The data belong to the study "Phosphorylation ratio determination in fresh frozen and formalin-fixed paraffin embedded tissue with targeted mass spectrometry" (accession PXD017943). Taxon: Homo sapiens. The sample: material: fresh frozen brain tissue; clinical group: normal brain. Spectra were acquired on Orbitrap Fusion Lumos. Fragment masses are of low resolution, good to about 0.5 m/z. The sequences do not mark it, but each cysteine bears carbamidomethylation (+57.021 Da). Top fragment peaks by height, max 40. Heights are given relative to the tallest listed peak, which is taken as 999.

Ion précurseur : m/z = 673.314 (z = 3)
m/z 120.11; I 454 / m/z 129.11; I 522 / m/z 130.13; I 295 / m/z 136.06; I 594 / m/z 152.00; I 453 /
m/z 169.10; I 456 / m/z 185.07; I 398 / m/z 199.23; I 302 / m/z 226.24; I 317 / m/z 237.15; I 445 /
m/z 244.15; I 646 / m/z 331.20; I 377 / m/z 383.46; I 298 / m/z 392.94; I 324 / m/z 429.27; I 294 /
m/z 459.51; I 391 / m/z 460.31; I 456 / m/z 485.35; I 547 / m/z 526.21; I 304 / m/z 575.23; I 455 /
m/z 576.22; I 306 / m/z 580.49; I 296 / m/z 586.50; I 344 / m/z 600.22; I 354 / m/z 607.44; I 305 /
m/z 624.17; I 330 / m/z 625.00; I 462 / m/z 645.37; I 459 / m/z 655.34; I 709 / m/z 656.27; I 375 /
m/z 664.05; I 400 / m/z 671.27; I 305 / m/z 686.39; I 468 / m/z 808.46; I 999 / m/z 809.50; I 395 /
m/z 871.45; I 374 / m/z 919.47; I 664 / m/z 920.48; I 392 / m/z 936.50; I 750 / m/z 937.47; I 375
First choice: T(+79.97)YSAPAINAIQGGSFESPK
Reliability: low
Runners-up: TYS(+79.97)APAINAIQGGSFESPK (low); TY(+79.97)SAPAINAIQGGSFESPK (very low)
Localization is not certain.
From protein: Oxysterol-binding protein-related protein 3 (OSBPL3, Q9H4L5)
Protein's organism: Homo sapiens
Measured neutral mass: 2016.920 Da
Labelled peaks (first sequence): 808.46: y8+, 936.50: y9+ or b18++, 244.15: y2+, 136.06: imm Y, 485.35: b9++, 129.11: y1-H2O+, 686.39: b7-H3PO4+, 460.31: y4+, 120.11: imm F, 809.50: y8+ iso1, 331.20: y3+, 871.45: b9-H3PO4+, 600.22: b5+, 226.24: y2-H2O+, 607.44: y5+, 671.27: b6+